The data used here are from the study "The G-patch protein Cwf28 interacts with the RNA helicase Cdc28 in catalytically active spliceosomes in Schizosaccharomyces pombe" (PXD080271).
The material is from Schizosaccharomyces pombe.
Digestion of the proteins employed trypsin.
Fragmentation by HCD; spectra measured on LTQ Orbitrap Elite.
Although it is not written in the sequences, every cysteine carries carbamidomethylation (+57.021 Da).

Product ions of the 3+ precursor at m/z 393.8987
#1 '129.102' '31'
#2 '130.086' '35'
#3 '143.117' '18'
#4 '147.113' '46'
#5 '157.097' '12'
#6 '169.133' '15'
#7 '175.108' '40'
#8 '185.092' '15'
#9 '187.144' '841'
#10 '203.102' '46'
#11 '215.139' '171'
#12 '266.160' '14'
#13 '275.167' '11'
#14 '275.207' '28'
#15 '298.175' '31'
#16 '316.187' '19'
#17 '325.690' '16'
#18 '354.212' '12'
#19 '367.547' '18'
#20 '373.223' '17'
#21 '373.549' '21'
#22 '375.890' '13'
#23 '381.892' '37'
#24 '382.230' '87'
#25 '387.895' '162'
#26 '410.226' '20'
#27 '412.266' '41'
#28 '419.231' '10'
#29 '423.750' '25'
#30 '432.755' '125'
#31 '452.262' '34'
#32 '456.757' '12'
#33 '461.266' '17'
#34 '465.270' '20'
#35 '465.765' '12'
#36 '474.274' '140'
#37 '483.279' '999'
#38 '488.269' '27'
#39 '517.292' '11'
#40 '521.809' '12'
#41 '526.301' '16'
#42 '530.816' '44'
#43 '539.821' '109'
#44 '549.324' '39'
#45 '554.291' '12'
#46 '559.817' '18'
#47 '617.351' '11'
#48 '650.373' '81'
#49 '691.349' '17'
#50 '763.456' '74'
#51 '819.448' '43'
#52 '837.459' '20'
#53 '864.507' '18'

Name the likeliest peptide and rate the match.
TLTTLTHHKK, 0.99

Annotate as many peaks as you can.
y1 147.113
y2 275.207
y3 412.266
y4 549.324
y4²⁺ 275.167
y5 650.373
y5²⁺ 325.690
y6 763.456
y6²⁺ 382.230
y7 864.507
y7²⁺ 432.755
y8²⁺ 483.279
y9²⁺ 539.821
b2 215.139
b3 316.187
b9²⁺ 517.292
y1-H2O 129.102
y1-NH3 130.086
y6-H2O²⁺ 373.223
y7-H2O²⁺ 423.750
y8-H2O²⁺ 474.274
y9-H2O²⁺ 530.816
b3-H2O 298.175
a2 187.144
precursor-H2O³⁺ 387.895
int. TT-CO 175.108
int. TT-H2O 185.092
int. TT 203.102
int. HK 266.160

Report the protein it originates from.
Pre-mRNA-splicing factor prp5 (prp5, O13615), residues 323 to 332.

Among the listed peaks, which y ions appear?
y1, y2, y3, y4, y5, y6, y7, y8 and y9.